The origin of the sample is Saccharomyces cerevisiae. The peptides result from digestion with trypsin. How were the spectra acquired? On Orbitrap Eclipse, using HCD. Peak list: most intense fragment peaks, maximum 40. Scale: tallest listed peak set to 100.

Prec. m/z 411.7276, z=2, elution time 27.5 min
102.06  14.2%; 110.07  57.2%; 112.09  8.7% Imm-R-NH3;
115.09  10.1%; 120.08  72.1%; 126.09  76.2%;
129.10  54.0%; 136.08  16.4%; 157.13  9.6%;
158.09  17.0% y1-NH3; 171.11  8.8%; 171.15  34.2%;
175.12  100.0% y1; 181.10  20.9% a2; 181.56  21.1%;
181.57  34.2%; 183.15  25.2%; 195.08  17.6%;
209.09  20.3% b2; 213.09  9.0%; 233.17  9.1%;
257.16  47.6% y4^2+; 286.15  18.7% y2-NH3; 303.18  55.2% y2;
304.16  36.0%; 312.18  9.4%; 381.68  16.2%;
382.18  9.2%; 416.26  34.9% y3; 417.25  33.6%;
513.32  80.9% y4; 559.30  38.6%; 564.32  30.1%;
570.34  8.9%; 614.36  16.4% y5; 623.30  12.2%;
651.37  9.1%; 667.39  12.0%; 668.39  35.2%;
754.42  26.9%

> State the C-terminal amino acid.
R (arginine).

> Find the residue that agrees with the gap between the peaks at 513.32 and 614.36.
Observed 101.04, residue mass 101.05, matched to threonine (T).

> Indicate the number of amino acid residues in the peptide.
It contains 7 residues.

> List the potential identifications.
[Gln->pyro-Glu]-QPTPIQR
Estimated confidence: 99%